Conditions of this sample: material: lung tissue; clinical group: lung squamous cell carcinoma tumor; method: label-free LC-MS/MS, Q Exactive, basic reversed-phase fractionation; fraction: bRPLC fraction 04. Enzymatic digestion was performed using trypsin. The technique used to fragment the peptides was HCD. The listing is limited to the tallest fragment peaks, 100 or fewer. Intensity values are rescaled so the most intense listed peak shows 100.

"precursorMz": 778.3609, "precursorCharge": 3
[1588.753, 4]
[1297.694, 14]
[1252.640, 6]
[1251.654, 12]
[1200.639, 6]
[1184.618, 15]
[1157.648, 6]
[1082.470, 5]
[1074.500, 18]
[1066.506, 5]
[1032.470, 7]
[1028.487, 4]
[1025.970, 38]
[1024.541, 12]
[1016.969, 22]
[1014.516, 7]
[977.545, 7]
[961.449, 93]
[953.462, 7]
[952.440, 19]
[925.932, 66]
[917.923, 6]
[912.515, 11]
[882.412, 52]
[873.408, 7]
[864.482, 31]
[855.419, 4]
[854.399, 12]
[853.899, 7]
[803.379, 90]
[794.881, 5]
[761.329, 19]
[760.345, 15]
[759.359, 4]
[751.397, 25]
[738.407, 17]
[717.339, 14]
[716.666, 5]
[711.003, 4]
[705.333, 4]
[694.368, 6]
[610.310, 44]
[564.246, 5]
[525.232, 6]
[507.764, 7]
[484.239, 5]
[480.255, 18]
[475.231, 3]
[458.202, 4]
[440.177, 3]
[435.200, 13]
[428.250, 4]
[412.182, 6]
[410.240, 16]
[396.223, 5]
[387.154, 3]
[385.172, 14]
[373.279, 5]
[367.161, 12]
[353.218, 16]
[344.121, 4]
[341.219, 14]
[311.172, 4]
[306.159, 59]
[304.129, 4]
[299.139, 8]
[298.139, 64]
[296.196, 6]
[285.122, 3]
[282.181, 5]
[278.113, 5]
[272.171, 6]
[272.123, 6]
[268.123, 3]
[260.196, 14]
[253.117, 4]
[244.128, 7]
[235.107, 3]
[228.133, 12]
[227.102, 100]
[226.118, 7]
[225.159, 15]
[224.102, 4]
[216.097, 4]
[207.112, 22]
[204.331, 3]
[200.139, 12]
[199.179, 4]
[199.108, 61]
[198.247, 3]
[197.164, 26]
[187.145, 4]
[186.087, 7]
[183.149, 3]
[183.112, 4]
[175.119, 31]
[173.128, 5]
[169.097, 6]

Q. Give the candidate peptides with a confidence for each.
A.
* [Carbamyl]-AAPEASGTPSSDAVSRLEEEMR (0.99)

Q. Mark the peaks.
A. y1+ +R = 175.119, y2+ +M = 306.159, y3+ +E = 435.200, y4+ +E = 564.246, y10++ = 610.310, y14++ = 803.379, y15++ +T = 853.899, y16++ +G = 882.412, y17++ +S = 925.932, y18++ +A = 961.449, y19++ +E = 1025.970, y20++ +P = 1074.500, y20+++ = 716.666, b2+ +[Carbamyl]-AA = 186.087, b4+ +PE = 412.182, y8-NH3+ = 1032.470, y16-H2O++ = 873.408, y18-H2O++ = 952.440, y19-H2O++ = 1016.969, int AP = 169.097, int TP = 199.108, int ASG = 216.097, int PE = 227.102, int PSS = 272.123, int APE = 298.139, int PEAS = 385.172, int PSSD = 387.154, y15++ isotope = 854.399